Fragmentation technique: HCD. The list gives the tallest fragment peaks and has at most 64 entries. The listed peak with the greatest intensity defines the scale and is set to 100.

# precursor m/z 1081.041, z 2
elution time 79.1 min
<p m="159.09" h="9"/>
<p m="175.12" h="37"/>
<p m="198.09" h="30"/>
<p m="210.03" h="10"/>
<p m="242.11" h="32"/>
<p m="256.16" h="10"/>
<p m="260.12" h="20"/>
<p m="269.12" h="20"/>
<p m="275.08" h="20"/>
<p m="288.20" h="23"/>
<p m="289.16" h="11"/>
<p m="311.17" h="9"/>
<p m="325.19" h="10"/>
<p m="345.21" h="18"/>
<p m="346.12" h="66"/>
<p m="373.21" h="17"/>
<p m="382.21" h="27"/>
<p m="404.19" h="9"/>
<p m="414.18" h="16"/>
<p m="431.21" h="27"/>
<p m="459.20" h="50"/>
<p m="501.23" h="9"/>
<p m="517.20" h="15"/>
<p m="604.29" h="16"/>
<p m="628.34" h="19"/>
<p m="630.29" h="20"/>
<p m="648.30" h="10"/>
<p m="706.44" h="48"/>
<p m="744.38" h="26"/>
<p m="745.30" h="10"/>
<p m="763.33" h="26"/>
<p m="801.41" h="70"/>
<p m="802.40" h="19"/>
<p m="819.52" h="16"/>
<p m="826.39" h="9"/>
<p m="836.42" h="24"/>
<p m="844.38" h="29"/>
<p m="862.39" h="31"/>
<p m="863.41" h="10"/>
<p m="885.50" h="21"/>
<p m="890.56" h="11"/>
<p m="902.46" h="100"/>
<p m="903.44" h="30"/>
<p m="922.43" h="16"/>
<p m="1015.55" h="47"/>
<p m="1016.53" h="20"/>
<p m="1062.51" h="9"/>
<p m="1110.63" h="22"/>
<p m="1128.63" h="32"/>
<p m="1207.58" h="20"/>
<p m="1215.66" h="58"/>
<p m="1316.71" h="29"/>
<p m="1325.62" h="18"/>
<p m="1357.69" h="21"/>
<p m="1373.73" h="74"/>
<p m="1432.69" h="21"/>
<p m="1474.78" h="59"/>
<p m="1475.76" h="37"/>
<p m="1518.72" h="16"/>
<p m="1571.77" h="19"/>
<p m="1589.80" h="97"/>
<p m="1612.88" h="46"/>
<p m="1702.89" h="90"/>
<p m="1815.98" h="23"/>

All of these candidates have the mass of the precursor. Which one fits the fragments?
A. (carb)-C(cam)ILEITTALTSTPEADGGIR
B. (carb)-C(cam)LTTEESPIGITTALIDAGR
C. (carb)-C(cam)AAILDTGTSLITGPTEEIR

Candidate C, (carb)-C(cam)AAILDTGTSLITGPTEEIR. b and y ions matched to peaks: 2 for A, 1 for B and 17 for C.

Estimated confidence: very high, 99%
What each peak is: 175.12 is y1; 242.11 is TGT-H2O internal; 256.16 is AAI internal; 260.12 is TGT internal; 275.08 is b2; 288.20 is y2; 346.12 is b3; 431.21 is a4; 459.20 is b4; 744.38 is y6; 801.41 is y7; 902.46 is y8; 1015.55 is y9; 1128.63 is y10; 1215.66 is y11; 1316.71 is y12; 1373.73 is y13; 1474.78 is y14; 1589.80 is y15; 1702.89 is y16; 1815.98 is y17